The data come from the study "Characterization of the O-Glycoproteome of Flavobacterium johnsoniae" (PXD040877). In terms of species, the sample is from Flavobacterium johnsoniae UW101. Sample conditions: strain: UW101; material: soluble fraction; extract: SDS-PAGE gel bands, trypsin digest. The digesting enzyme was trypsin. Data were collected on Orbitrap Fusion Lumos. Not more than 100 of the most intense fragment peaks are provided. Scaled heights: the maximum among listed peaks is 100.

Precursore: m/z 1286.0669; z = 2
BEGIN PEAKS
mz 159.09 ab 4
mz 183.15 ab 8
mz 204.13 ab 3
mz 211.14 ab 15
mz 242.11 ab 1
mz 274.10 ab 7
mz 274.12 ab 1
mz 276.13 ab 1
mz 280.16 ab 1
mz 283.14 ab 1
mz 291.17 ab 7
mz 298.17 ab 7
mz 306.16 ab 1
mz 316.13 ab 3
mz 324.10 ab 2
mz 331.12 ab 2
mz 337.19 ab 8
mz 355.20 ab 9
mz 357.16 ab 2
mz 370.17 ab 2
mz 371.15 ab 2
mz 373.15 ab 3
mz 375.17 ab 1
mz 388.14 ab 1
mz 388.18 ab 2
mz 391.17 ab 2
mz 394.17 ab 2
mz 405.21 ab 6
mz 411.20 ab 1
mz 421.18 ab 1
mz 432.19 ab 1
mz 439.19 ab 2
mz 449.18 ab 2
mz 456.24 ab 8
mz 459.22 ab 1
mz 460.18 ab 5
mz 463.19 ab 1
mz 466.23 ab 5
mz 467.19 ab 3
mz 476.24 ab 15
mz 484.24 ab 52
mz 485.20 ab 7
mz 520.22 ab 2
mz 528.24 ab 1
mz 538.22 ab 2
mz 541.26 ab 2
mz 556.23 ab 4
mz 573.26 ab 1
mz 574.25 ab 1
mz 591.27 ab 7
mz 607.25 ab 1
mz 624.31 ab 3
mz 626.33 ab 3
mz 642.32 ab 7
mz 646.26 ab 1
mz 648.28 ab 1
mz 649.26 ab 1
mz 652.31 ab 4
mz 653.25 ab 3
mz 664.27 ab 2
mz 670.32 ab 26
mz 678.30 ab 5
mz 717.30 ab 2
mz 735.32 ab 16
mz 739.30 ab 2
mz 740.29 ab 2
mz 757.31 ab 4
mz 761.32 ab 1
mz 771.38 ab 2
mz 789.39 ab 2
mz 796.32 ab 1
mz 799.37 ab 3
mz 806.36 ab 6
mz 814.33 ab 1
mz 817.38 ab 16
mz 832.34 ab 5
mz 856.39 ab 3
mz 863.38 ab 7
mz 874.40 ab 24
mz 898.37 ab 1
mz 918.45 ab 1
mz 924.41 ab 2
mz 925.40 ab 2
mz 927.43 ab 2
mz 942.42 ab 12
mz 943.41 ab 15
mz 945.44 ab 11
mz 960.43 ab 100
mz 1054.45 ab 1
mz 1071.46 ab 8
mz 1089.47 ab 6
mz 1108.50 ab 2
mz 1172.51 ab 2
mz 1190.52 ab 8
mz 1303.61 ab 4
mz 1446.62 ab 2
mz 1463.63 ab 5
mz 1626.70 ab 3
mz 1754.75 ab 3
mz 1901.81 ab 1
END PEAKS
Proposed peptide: [Delta:H(2)C(2)]-LASGEWFGAYC[Carbamidomethyl]LTEPGAGSDANSGK (good, 90%)
Modified residues: an acetaldehyde adduct on the N-terminus and carbamidomethylation on C11
Cleavages seen: 22 of 24
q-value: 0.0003
From protein: Acyl-CoA dehydrogenase domain protein (Fjoh_4756, A5FAM0)
Position in protein: 141-165
Taxon: Flavobacterium johnsoniae
Observed mass: 2570.119 Da
Identified fragments: {"159.09": "immonium W", "183.15": "a2", "204.13": "y2", "211.14": "b2", "274.10": "int(SGE)", "274.12": "int(C[Carbamidomethyl]L)", "276.13": "int(FGA)", "280.16": "b3-H2O", "283.14": "int(PGAG)", "291.17": "y3", "298.17": "b3", "316.13": "int(EW)", "324.10": "int(YC[Carbamidomethyl])", "331.12": "int(AGSD)", "337.19": "b4-H2O", "355.20": "b4", "357.16": "int(C[Carbamidomethyl]LT-H2O)", "370.17": "int(PGAGS)", "373.15": "int(GEW)", "375.17": "int(C[Carbamidomethyl]LT)", "388.14": "int(SDAN)", "388.18": "y4-NH3", "391.17": "int(WFG)", "405.21": "y4", "439.19": "int(FGAY)", "456.24": "a5", "459.22": "y5-NH3", "460.18": "int(SGEW)", "463.19": "int(EWF)", "466.23": "b5-H2O", "476.24": "y5", "484.24": "b5", "485.20": "int(PGAGSD)", "520.22": "int(GEWF)", "573.26": "y6-H2O", "574.25": "y6-NH3", "591.27": "y6", "642.32": "a6", "652.31": "y14²⁺", "670.32": "b6", "678.30": "y7", "735.32": "y8", "789.39": "a7", "799.37": "b7-H2O", "806.36": "y9", "817.38": "b7", "856.39": "b8-H2O", "863.38": "y10", "874.40": "b8", "927.43": "b9-H2O", "942.42": "y11-H2O", "943.41": "y11-NH3", "945.44": "b9", "960.43": "y11", "1071.46": "y12-H2O", "1089.47": "y12", "1108.50": "b10", "1172.51": "y13-H2O", "1190.52": "y13", "1303.61": "y14", "1446.62": "y15-NH3", "1463.63": "y15", "1626.70": "y16", "1754.75": "y18", "1901.81": "y19"}